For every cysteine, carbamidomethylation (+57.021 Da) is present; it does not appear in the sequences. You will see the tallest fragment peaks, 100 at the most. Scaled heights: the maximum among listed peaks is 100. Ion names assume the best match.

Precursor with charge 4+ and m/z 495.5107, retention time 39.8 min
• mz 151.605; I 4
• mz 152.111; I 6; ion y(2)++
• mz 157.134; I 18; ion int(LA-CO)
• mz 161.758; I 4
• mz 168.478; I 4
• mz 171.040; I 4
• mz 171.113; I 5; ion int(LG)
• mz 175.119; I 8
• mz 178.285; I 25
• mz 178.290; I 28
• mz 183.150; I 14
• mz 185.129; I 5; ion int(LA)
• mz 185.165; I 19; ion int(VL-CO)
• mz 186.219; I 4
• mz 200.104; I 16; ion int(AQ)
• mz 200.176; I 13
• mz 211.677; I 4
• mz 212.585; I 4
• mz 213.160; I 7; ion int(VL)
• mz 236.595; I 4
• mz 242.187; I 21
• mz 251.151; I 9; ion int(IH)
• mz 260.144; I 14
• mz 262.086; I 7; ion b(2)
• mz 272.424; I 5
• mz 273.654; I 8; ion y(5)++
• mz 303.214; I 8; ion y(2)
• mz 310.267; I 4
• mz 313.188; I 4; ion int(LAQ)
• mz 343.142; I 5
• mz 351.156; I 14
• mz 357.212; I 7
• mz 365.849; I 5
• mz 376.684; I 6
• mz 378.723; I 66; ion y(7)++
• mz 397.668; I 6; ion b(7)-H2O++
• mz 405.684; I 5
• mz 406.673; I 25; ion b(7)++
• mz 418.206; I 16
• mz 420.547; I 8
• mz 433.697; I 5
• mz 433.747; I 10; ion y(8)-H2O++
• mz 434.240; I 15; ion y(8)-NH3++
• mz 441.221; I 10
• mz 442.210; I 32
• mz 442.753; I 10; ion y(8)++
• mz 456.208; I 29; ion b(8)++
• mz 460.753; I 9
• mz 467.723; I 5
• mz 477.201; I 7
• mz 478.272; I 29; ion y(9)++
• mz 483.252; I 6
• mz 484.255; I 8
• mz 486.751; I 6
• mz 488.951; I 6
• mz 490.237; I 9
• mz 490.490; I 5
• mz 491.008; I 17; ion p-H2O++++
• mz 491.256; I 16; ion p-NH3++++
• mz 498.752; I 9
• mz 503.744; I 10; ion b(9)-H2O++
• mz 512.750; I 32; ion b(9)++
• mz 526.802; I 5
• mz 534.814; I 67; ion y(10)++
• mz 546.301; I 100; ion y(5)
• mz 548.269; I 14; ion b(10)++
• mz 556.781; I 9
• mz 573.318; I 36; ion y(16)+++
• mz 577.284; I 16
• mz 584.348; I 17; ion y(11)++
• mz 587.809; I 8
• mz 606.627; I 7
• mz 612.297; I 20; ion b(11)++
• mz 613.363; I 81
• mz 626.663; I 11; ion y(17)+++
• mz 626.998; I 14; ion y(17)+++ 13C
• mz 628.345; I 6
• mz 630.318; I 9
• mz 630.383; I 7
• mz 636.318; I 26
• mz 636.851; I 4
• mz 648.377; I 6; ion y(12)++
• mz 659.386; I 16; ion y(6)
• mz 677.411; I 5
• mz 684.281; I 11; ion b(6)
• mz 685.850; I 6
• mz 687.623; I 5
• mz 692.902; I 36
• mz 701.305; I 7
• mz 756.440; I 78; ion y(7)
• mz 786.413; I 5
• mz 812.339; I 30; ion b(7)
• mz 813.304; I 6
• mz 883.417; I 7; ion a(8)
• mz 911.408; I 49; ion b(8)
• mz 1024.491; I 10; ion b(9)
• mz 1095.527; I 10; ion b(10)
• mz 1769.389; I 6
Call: TCIHGDQVLAQPLGADRK
Conf.: firm
Mods: only the fixed ones; Bond coverage: 11 of 17; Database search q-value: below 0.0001; Protein: Ribonuclease R (rnr, P21499); Organism: Escherichia coli; Precursor neutral mass: 1978.014 Da; Residues whose order the peaks leave open: I3-D6, G14-D16, R17-K18

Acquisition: The sample comes from Escherichia coli. Sample conditions: fraction: peptide SEC fraction 10. For digestion, trypsin was used. The mass spectrometer used was Orbitrap Fusion Lumos, with HCD as the fragmentation method.